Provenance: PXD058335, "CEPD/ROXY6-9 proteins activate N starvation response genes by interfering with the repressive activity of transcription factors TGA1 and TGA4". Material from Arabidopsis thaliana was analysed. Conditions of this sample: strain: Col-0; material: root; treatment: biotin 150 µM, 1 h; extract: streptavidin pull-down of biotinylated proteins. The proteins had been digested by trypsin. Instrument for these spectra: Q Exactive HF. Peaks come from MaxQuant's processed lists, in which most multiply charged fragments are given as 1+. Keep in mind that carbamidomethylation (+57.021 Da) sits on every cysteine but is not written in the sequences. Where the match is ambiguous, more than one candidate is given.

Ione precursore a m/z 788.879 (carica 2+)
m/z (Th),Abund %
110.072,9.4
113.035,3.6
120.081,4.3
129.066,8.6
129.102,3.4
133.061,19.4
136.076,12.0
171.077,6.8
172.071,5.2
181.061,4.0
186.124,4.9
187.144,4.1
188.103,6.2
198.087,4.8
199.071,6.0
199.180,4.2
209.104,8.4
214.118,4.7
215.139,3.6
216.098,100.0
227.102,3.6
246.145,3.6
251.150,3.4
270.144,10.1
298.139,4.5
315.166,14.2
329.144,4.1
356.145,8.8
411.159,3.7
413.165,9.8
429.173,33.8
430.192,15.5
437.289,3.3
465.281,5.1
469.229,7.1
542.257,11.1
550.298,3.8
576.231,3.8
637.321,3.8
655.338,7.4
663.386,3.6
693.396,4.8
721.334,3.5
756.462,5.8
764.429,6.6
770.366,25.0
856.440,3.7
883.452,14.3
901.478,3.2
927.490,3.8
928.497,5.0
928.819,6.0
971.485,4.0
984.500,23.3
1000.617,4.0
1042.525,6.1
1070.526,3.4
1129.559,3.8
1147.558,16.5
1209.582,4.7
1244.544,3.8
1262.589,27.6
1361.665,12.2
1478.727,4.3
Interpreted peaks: 429.173 = y4 | 542.257 = y5 +L | 655.338 = y6 +L | 770.366 = y7 +D | 883.452 = y8 +I | 984.500 = y9 +T | 1147.558 = y10 +Y | 1262.589 = y11 +D | 1361.665 = y12 +V | 216.098 = b2 +TN | 315.166 = b3 +V | 430.192 = b4 +D | 411.159 = y4-18 | 1129.559 = y10-18 | 198.087 = b2-18 | 199.071 = b2-17 | 298.139 = b3-17 | 413.165 = b4-17 | 576.231 = b5-17 | 188.103 = a2 | 186.124 = internal NV-28 | 187.144 = internal TI-28 | 209.104 = internal HA | 214.118 = internal NV | 215.139 = internal TI | 251.150 = internal LH | 329.144 = internal NVD | 110.072 = immonium H | 136.076 = immonium Y
First choice: TNVDYTIDLLHASD
Confidence: very high
PTMs: none
Molecular formula: C68H105N17O26
Matched intensity: 68%
Backbone bonds with an ion: 9 of 13
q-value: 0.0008
Neutral mass: 1575.743 Da
Cleavage: one end was not made by the enzyme